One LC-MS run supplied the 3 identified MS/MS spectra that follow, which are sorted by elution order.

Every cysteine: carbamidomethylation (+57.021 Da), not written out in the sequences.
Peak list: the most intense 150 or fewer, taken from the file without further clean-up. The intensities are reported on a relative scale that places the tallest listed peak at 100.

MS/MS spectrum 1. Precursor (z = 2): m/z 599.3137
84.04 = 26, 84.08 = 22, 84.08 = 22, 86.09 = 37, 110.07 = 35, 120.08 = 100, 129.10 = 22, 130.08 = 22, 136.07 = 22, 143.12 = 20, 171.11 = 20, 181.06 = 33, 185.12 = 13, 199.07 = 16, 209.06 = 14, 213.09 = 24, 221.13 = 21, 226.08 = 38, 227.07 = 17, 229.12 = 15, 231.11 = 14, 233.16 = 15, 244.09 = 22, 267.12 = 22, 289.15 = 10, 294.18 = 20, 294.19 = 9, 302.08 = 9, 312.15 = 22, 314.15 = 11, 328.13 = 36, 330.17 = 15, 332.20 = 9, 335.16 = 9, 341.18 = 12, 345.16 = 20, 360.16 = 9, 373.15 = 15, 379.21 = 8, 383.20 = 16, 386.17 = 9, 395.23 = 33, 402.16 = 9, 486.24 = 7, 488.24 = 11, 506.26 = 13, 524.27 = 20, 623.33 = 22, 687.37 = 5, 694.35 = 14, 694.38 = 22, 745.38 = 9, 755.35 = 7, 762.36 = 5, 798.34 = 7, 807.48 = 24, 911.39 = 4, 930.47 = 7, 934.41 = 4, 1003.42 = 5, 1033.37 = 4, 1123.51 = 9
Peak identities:
84.04,Imm-E-H2O
86.09,Imm-L/I
120.08,Imm-F
129.10,y1-H2O
130.08,y1-NH3
226.08,b2-H2O
227.07,b2-NH3
244.09,b2
294.18,y2
373.15,b3-H2O
395.23,y3
486.24,b4-H2O
506.26,y4-H2O
524.27,y4
623.33,y5
694.38,y6
Call: ENFLAVETFK, confident

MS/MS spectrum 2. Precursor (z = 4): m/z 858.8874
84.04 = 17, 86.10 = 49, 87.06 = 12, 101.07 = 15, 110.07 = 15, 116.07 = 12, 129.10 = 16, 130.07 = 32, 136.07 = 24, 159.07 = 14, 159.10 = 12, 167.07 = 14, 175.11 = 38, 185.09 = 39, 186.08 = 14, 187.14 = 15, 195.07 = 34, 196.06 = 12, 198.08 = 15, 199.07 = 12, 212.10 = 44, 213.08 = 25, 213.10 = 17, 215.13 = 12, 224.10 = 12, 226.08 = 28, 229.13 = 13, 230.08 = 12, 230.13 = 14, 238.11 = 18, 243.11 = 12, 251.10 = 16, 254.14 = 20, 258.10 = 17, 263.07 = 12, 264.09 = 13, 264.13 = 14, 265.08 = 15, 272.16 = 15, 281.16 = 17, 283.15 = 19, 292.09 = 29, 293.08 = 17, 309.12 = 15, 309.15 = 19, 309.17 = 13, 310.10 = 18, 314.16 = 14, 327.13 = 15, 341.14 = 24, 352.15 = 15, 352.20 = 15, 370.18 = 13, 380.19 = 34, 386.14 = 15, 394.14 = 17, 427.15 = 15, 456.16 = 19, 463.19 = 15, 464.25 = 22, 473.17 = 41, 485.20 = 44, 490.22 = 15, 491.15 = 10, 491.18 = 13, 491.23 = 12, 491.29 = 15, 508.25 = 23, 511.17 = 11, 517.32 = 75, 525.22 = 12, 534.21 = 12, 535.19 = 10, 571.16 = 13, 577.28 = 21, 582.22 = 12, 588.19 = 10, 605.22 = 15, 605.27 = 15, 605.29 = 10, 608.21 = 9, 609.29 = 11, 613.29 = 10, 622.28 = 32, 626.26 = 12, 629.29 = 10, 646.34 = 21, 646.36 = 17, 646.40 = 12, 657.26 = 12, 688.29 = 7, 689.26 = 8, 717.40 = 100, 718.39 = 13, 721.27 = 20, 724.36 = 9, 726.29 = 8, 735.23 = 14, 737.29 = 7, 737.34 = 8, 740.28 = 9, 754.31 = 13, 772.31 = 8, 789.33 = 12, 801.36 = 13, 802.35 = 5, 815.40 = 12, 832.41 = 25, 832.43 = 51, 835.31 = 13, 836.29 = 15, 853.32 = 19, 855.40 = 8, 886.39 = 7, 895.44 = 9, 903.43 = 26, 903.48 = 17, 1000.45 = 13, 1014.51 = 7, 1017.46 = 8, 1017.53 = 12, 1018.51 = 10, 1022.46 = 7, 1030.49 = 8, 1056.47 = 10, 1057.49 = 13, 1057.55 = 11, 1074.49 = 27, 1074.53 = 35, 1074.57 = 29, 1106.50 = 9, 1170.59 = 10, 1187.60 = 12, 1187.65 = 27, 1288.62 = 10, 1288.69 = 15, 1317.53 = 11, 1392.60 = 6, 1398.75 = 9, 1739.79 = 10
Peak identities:
86.10,Imm-L/I
87.06,a1
101.07,Imm-Q
195.07,b2-NH3
212.10,b2
229.13,y2-NH3
272.16,int. TLG
309.12,b3-H2O
309.15,int. PPN
327.13,b3
370.18,int. NPSA
380.19,int. PPNA
473.17,b4-NH3
485.20,int. PSAND
491.18,int. PDYD
508.25,int. PPNAQ
517.32,y5
588.19,b5-NH3
605.22,b5
646.34,y6
717.40,y7
735.23,b6-NH3
815.40,y8-NH3
832.41,y8
836.29,b7-NH3
853.32,b7
1057.49,y11-NH3
1074.53,y11
1170.59,y12-NH3
1187.60,y12
Call: NPDYDM[Oxidation]TPPNAQNPSANDWTLGNADAEGTLAR, fairly confident

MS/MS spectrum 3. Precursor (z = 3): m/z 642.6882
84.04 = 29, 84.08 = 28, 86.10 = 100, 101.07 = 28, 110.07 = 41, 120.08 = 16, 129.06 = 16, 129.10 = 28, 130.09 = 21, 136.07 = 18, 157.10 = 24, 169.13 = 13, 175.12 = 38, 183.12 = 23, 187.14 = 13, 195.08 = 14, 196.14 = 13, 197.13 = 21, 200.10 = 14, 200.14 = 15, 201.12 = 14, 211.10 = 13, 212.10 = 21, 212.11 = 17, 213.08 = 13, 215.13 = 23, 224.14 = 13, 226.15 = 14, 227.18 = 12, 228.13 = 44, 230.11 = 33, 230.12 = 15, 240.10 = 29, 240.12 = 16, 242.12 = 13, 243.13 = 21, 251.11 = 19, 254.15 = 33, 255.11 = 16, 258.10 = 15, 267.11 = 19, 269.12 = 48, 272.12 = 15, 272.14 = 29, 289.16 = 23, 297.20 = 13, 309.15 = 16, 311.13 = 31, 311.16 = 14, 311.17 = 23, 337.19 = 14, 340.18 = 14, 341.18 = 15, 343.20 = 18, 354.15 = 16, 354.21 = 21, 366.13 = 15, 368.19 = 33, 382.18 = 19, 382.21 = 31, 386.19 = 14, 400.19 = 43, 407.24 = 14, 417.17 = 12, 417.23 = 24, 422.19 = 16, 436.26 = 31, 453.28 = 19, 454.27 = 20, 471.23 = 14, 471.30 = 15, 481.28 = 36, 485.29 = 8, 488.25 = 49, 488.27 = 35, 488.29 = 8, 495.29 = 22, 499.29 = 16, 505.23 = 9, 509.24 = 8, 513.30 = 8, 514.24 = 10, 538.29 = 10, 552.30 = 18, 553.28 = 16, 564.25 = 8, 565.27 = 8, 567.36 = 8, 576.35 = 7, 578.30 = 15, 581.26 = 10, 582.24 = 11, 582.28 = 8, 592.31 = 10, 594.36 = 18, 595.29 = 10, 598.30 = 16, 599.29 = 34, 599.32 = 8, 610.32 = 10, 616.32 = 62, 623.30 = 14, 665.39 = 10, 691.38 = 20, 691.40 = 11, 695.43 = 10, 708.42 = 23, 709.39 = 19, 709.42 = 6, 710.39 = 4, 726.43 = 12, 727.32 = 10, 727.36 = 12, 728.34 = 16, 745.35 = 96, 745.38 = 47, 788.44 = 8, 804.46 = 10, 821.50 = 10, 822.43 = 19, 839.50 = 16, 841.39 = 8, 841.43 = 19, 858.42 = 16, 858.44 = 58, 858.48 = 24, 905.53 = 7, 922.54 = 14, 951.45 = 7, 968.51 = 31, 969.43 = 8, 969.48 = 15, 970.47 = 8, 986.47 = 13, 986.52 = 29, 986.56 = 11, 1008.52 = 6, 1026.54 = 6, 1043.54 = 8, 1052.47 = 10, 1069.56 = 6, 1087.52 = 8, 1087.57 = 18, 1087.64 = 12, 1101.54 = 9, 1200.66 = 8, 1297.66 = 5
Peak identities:
84.04,Imm-E-H2O
86.10,Imm-L/I
101.07,Imm-Q
129.10,a2
157.10,b2
175.12,y1
200.14,a3
228.13,b3
289.16,y2
368.19,b5-H2O
400.19,y3-NH3
417.23,y3
471.23,y4-NH3
471.30,a6
481.28,b6-H2O
488.25,y4
499.29,b6
592.31,y10-NH3²⁺
594.36,b7-H2O
599.29,y5-NH3
616.32,y5
708.42,b8-H2O
709.39,b8-NH3
709.42,b8-H2O+i
710.39,b8-NH3+i
727.36,y6-H2O
728.34,y6-NH3
745.35,y6
821.50,b9-H2O
839.50,b9
841.43,y7-NH3
858.44,y7
922.54,b10-H2O
969.48,y8-NH3
986.52,y8
1297.66,y11-NH3
Call: VGAGTILNLTQLEQAQNR, confident

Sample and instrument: Conditions of this sample: organism: Helicobacter pylori. Cleaved with trypsin.